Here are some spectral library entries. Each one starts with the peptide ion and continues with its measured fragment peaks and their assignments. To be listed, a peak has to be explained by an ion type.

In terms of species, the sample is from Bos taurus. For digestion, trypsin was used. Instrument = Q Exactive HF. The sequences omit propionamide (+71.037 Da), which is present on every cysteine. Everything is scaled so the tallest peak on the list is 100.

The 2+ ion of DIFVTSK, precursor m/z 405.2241
581.329	18 "y5"
434.259	5 "y4"
335.191	14 "y3"
247.143	5 "int. FV"
234.143	5 "y2"
229.118	7 "b2"
219.149	3 "int. FV-CO"
201.123	67 "a2"
147.113	11 "y1"
130.085	6 "y1-NH3"
129.102	15 "y1-H2O"
120.081	22 "imm(F)"
88.040	4 "a1"
86.097	100 "imm(L/I)"
84.081	13 "imm(K-NH3)"
74.060	7 "imm(T)"
72.081	33 "imm(V)"
Confidence: 98%